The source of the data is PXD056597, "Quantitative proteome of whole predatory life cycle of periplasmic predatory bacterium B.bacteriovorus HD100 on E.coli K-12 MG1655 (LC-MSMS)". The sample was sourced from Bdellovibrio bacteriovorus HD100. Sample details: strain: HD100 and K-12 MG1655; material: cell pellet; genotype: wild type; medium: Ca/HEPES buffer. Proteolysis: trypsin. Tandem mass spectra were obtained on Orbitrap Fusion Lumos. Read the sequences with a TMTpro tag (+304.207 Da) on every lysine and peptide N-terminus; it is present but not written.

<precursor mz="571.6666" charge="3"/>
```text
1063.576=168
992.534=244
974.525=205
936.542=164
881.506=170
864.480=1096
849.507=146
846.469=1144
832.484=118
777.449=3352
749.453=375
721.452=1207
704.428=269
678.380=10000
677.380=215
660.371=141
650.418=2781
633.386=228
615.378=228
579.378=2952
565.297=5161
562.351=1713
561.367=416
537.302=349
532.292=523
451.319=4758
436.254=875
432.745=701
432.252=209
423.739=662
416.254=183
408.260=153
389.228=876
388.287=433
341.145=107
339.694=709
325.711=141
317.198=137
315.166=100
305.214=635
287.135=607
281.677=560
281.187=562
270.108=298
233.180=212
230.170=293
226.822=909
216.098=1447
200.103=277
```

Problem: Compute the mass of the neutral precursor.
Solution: 1711.978 Da [(m/z − 1.00728) × 3].

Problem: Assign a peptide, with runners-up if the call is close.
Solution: MELVSQAAQK (confident, 99%)

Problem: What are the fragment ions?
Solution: {"y1": 451.319, "y2": 579.378, "y3": 650.418, "y3++": 325.711, "y4": 721.452, "y5": 849.507, "y6": 936.542, "b1": 436.254, "b2": 565.297, "b3": 678.380, "b4": 777.449, "b5": 864.480, "b6": 992.534, "b7": 1063.576, "y2-H2O": 561.367, "y2-NH3": 562.351, "y2-NH3++": 281.677, "y3-NH3": 633.386, "y3-NH3++": 317.198, "y4-NH3": 704.428, "y5-NH3": 832.484, "b3-H2O": 660.371, "b5-H2O": 846.469, "b6-H2O": 974.525, "a1": 408.260, "a2": 537.302, "a4": 749.453, "internal QA": 200.103, "internal SQ": 216.098, "internal SQA": 287.135, "internal VSQ": 315.166, "whole tag": 305.214}

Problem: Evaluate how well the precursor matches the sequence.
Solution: Computed m/z 571.6669, giving -0.5 ppm error.

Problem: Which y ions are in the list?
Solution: y1, y2, y3, y4, y5 and y6.

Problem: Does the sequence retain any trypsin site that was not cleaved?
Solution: No missed sites.